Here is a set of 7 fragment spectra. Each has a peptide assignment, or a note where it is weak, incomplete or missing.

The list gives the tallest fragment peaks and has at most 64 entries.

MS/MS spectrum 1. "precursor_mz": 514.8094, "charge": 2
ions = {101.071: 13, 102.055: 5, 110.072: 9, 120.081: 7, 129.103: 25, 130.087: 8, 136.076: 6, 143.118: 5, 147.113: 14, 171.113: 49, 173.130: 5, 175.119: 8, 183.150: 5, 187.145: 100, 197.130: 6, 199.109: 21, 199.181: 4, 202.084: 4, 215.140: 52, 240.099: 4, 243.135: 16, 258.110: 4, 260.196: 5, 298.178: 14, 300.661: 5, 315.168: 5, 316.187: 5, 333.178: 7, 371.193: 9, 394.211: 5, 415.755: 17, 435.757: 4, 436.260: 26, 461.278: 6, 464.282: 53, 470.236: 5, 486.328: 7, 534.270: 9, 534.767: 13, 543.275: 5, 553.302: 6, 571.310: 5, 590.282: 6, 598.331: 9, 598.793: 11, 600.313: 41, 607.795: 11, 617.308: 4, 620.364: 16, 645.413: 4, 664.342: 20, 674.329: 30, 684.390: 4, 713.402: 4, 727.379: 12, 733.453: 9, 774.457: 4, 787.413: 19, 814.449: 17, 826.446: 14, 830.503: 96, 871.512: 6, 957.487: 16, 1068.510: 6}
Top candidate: TPPLSSSVLK 0.90
PTMs: none | Theoretical neutral mass: 1027.5914 Da | Error: +12.5 ppm | Cleavages seen: 6 of 9 | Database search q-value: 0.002 | Protein's organism: Methanococcus maripaludis | Order taken from the database: S5-V8
Ion assignments:
| m/z | ion |
|---|---|
| 830.503 | y8+ |
| 464.282 | y9++ |
| 171.113 | a2+ |
| 129.103 | y1-H2O+ |
| 199.109 | b2+ |
| 415.755 | y8++ |
| 620.364 | y6+ |
| 147.113 | y1+ |
| 298.178 | int PLS |
| 733.453 | y7+ |
| 130.087 | y1-NH3+ |
| 260.196 | y2+ |
| 571.310 | int PLSSSV |
Probable co-eluting peptide: TIIEQMVEHKGEK (3+), giving b2+ 215.140, y3+ 333.178, y5+ 598.331, y6+ 727.379, y7+ 826.446, y8+ 957.487

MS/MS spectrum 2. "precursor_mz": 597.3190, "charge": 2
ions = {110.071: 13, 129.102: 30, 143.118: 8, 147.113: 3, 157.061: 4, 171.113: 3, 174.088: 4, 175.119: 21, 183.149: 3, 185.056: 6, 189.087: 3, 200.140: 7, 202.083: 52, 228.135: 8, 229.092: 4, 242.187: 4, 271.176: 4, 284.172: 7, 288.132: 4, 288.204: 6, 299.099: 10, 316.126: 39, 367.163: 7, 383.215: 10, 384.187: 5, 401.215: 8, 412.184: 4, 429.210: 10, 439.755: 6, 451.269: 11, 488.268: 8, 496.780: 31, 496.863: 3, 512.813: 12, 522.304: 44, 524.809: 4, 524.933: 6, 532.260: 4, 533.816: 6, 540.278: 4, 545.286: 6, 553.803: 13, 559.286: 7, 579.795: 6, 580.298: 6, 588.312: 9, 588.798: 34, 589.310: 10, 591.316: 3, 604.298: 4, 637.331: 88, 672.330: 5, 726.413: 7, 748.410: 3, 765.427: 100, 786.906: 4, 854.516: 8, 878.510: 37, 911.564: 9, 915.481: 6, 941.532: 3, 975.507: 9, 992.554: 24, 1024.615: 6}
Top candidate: SNNLKDAYIR 0.99
PTMs: none | Theoretical neutral mass: 1192.6200 Da | Error: +2.9 ppm | Cleavages seen: 9 of 9 | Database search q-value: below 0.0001 | Protein's organism: Methanococcus maripaludis | Order taken from the database: none
Ion assignments:
| m/z | ion |
|---|---|
| 765.427 | y6+ |
| 637.331 | y5+ |
| 202.083 | b2+ |
| 522.304 | y4+ |
| 316.126 | b3+ |
| 878.510 | y7+ |
| 496.780 | y8++ |
| 992.554 | y8+ |
| 175.119 | y1+ |
| 553.803 | y9++ |
| 451.269 | y3+ |
| 299.099 | b3-NH3+ |
| 429.210 | b4+ |
| 383.215 | y6++ |
| 588.312 | p-H2O++ |
| 228.135 | int NL |
| 401.215 | a4+ |
| 488.268 | y8-NH3++ |
| 200.140 | int NL-CO |
| 185.056 | b2-NH3+ |
| 545.286 | y9-NH3++ |
| 288.204 | y2+ |
| 439.755 | y7++ |
| 672.330 | b6+ |
| 288.132 | a3+ |
| 174.088 | a2+ |
| 540.278 | b5-NH3+ |
| 412.184 | b4-NH3+ |
| 271.176 | y2-NH3+ |
| 229.092 | int NN |
| 242.187 | int LK |

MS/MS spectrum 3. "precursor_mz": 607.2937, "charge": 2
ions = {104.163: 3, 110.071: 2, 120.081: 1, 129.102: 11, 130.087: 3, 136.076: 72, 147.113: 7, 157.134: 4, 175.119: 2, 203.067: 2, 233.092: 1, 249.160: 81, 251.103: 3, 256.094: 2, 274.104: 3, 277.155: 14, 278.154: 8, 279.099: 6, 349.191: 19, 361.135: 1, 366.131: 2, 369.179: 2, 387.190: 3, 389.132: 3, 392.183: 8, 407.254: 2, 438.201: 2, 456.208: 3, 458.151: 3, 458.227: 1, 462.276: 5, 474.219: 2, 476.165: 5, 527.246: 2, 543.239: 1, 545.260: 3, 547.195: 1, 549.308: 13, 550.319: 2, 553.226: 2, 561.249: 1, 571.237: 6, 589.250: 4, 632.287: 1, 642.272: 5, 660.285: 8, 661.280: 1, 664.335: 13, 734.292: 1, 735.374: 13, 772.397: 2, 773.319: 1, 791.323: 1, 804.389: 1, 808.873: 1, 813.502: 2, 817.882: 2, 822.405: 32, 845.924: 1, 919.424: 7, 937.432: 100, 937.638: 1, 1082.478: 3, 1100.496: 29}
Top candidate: LYDSADSIAMK 0.50 or LYDSADSLAMK 0.50
Leucine and isoleucine cannot be told apart here.
Ion assignments (top candidate):
| m/z | ion |
|---|---|
| 937.432 | y9+ |
| 249.160 | a2+ |
| 136.076 | imm. Y |
| 822.405 | y8+ |
| 1100.496 | y10+ |
| 349.191 | y3+ |
| 277.155 | b2+ |
| 735.374 | y7+ |
| 549.308 | y5+ |
| 664.335 | y6+ |
| 129.102 | y1-H2O+ |
| 278.154 | y2+ |
| 392.183 | b3+ |
| 147.113 | y1+ |
| 919.424 | y9-H2O+ |
| 279.099 | int YD |
| 462.276 | y4+ |
| 387.190 | int ADSI |
| 274.104 | int DSA |
| 130.087 | y1-NH3+ |
| 251.103 | int YD-CO |
| 389.132 | int DSAD |
| 1082.478 | y10-H2O+ |
| 203.067 | int DS |
| 366.131 | int YDS |
| 256.094 | int DSA-H2O |
| 361.135 | int SADS |
| 804.389 | y8-H2O+ |

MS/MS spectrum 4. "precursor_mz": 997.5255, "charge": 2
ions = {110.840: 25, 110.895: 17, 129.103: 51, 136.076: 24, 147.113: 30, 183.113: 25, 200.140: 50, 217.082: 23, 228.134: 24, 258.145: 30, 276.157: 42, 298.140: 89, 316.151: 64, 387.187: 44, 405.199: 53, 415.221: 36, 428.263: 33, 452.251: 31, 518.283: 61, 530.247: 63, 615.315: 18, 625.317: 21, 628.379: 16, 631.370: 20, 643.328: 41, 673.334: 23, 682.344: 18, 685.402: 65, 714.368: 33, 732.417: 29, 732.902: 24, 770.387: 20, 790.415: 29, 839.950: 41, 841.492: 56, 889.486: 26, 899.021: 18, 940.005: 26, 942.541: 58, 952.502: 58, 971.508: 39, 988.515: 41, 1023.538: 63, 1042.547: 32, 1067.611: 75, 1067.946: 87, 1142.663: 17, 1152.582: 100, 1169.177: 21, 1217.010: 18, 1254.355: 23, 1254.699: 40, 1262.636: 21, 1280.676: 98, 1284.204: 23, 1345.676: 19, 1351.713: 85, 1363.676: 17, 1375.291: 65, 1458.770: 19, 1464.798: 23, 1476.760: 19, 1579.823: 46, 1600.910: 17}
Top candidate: DTVVDLAKEAGYTIIEEK 0.99
PTMs: none | Theoretical neutral mass: 1993.0256 Da | Error: +5.5 ppm | Cleavages seen: 16 of 17 | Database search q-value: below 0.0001 | Protein's organism: Methanococcus maripaludis | Order taken from the database: G11-Y12
Ion assignments:
| m/z | ion |
|---|---|
| 1152.582 | y10+ |
| 1280.676 | y11+ |
| 298.140 | b3-H2O+ |
| 1351.713 | y12+ |
| 316.151 | b3+ |
| 1023.538 | y9+ |
| 530.247 | b5+ |
| 518.283 | y4+ |
| 952.502 | y8+ |
| 405.199 | y3+ |
| 129.103 | y1-H2O+ |
| 200.140 | int AK |
| 1579.823 | y14+ |
| 387.187 | y3-H2O+ |
| 276.157 | y2+ |
| 839.950 | y15++ |
| 988.515 | p-H2O++ |
| 643.328 | b6+ |
| 971.508 | b9+ |
| 415.221 | b4+ |
| 714.368 | b7+ |
| 1042.547 | b10+ |
| 258.145 | y2-H2O+ |
| 147.113 | y1+ |
| 732.417 | y6+ |
| 790.415 | y14++ |
| 940.005 | y17++ |
| 889.486 | y16++ |
| 136.076 | imm. Y |
| 732.902 | y13++ |
| 217.082 | b2+ |
| 1464.798 | y13+ |
| 673.334 | b13-H2O++ |
| 1262.636 | b12+ |
| 625.317 | b6-H2O+ |
| 631.370 | y5+ |
| 1345.676 | b13-H2O+ |
| 1476.760 | b14+ |
| 682.344 | b13++ |
| 1363.676 | b13+ |

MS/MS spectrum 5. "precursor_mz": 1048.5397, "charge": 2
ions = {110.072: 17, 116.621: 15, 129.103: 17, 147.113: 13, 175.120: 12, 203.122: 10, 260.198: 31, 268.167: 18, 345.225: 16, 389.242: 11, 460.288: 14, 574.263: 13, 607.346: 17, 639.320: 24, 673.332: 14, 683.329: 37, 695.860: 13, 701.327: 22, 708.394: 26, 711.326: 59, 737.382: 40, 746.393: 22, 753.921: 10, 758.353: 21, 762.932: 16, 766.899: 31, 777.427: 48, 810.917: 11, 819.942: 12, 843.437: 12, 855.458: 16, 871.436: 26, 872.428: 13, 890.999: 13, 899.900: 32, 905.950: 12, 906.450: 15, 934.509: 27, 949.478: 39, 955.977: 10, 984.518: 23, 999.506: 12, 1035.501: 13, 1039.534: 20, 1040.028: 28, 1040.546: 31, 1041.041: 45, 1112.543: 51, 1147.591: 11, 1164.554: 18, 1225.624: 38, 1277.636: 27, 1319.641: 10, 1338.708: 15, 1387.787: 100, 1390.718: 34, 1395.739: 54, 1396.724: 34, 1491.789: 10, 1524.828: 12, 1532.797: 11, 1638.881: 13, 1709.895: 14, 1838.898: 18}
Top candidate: VSVYDHGLLYGDGVFEGIR 0.90
PTMs: none | Theoretical neutral mass: 2095.0375 Da | Error: +13.1 ppm | Cleavages seen: 10 of 18 | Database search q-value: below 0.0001 | Protein's organism: Methanococcus maripaludis | Order taken from the database: V1-V3, Y4-D5, G11-D12, G13-E16, G17-I18
Ion assignments:
| m/z | ion |
|---|---|
| 1395.739 | y13+ |
| 1112.543 | y10+ |
| 777.427 | y7+ |
| 949.478 | y9+ |
| 1225.624 | y11+ |
| 683.329 | b6-H2O+ |
| 766.899 | y14++ |
| 1040.028 | p-NH3++ |
| 871.436 | b8+ |
| 984.518 | b9+ |
| 701.327 | b6+ |
| 758.353 | b7+ |
| 1039.534 | p-H2O++ |
| 268.167 | b3-H2O+ |
| 110.072 | imm. H |
| 345.225 | y3+ |
| 906.450 | y16++ 13C |
| 1338.708 | y12+ |
| 673.332 | a6+ |
| 175.120 | y1+ |
| 843.437 | a8+ |
| 905.950 | y16++ |
| 1532.797 | y14+ |
| 1147.591 | b10+ |
| 1319.641 | b12+ |

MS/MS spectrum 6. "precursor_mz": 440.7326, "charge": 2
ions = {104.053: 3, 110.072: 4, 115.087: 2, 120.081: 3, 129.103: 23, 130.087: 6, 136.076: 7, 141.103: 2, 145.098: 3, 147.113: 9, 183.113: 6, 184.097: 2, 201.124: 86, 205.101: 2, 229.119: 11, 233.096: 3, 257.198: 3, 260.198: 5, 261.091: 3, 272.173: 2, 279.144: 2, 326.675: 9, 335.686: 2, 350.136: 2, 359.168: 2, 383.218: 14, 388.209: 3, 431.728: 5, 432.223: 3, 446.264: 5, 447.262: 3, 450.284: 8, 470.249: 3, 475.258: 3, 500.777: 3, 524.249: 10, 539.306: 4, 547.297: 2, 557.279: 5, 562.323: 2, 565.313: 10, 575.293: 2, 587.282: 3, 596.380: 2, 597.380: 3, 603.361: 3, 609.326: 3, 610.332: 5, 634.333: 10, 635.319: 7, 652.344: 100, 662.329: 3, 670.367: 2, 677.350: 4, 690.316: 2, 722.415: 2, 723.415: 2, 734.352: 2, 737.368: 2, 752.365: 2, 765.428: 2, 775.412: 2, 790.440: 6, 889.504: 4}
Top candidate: DLSDRFK 0.99
PTMs: none | Theoretical neutral mass: 879.4450 Da | Error: +6.4 ppm | Cleavages seen: 6 of 6 | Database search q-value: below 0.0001 | Protein's organism: Methanococcus maripaludis | Order taken from the database: none
Ion assignments:
| m/z | ion |
|---|---|
| 652.344 | y5+ |
| 201.124 | a2+ |
| 129.103 | y1-H2O+ |
| 383.218 | y6++ |
| 229.119 | b2+ |
| 565.313 | y4+ |
| 634.333 | y5-H2O+ |
| 147.113 | y1+ |
| 326.675 | y5++ |
| 450.284 | y3+ |
| 635.319 | y5-NH3+ |
| 130.087 | y1-NH3+ |
| 431.728 | p-H2O++ |
| 120.081 | imm. F |
| 587.282 | b5+ |
| 432.223 | p-NH3++ |
| 359.168 | b6-NH3++ |
| 734.352 | b6+ |
| 765.428 | y6+ |
| 547.297 | y4-H2O+ |
Probable co-eluting peptide: IKKPELYGEIK (3+), giving y2+ 260.198, y4+ 446.264, b5+ 596.380, y5+ 609.326, y6+ 722.415

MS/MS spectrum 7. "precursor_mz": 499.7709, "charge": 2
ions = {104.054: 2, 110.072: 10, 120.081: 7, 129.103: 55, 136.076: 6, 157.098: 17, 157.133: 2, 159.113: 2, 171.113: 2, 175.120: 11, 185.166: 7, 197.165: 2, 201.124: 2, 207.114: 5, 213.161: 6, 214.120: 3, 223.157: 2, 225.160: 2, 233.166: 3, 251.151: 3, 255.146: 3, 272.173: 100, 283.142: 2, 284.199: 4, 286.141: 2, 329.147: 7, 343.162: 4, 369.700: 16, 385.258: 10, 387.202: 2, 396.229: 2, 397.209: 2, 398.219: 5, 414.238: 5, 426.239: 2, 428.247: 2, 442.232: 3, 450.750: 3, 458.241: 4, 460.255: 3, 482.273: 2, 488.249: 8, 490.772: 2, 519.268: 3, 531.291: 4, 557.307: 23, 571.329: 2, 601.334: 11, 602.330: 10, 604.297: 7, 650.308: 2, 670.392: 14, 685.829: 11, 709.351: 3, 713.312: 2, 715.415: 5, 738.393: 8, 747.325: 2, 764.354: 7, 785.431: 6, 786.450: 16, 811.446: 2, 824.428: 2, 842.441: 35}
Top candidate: GVGDLGLDPR 0.99
PTMs: none | Theoretical neutral mass: 997.5193 Da | Error: +8.0 ppm | Cleavages seen: 7 of 9 | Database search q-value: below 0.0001 | Protein's organism: Methanococcus maripaludis | Order taken from the database: G1-V2, G6-L7
Ion assignments:
| m/z | ion |
|---|---|
| 272.173 | y2+ |
| 129.103 | a2+ |
| 842.441 | y8+ |
| 557.307 | y5+ |
| 157.098 | b2+ |
| 670.392 | y6+ |
| 175.120 | y1+ |
| 329.147 | b4+ |
| 414.238 | a5+ |
| 343.162 | int GDLG |
| 214.120 | b3+ |
| 709.351 | b8-H2O+ |
| 442.232 | b5+ |
| 255.146 | y2-NH3+ |
| 286.141 | int GDL |
| 171.113 | int LG |
| 482.273 | y4-H2O+ |
| 387.202 | y3+ |
Probable co-eluting peptide: VLALAAGVER (2+), giving b2+ 213.161, b3+ 284.199, y4+ 460.255, y5+ 531.291, y6+ 602.330, y7+ 715.415, y8+ 786.450

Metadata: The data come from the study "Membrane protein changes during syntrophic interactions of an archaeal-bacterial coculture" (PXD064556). Species in the dataset: Nitratidesulfovibrio vulgaris str. Hildenborough and Methanococcus maripaludis S2. Enzymatic digestion was performed using trypsin. The mass spectrometer used was Orbitrap Exploris 480, with HCD as the fragmentation method.